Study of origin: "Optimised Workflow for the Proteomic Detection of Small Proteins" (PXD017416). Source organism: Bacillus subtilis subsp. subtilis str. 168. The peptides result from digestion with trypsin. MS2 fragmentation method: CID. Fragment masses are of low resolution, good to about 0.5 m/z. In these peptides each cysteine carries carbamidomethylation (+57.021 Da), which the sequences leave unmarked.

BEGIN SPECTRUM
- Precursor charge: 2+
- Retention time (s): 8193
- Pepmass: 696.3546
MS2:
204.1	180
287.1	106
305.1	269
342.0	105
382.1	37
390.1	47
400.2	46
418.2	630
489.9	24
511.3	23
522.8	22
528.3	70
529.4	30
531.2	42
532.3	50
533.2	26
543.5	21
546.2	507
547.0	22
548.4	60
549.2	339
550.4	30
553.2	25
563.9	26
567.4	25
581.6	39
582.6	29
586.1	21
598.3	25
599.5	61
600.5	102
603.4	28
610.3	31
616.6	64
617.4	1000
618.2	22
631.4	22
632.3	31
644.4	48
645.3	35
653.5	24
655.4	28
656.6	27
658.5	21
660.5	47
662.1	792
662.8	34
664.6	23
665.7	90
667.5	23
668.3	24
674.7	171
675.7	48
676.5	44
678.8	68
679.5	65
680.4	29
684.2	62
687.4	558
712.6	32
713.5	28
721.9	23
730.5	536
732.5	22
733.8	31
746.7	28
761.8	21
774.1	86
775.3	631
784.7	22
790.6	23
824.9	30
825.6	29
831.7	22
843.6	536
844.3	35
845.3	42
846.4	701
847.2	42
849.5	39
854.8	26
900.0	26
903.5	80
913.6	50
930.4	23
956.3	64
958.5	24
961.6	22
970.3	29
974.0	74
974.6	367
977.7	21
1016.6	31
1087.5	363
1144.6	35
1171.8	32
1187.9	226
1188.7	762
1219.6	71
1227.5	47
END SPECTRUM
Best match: (carb)-ENMMLLAQLTGK (strong)
Mods: carbamylation on the N-terminus; Formula: C58H102N16O19S2; Monoisotopic mass: 1390.6949 Da; Bonds covered: 9 of 11; Residues the ladder does not order: Q8-L9, G11-K12
Peak identities: 617.4 -> y6; 662.1 -> b5; 1188.7 -> b10; 846.4 -> b7; 775.3 -> b6; 418.2 -> b3 or y4; 687.4 -> precursor-H2O^2+; 730.5 -> y7; 843.6 -> y8; 546.2 -> y5; 974.6 -> y9; 1087.5 -> b9; 549.2 -> b4; 305.1 -> y3; 204.1 -> y2; 287.1 -> b2; 600.5 -> y6-NH3; 1219.6 -> y11; 528.3 -> y5-H2O; 644.4 -> b5-H2O; 390.1 -> a3; 1227.5 -> b11-H2O; 531.2 -> b4-H2O; 847.2 -> b7 isotope; 550.4 -> b4 isotope; 825.6 -> y8-H2O; 618.2 -> y6 isotope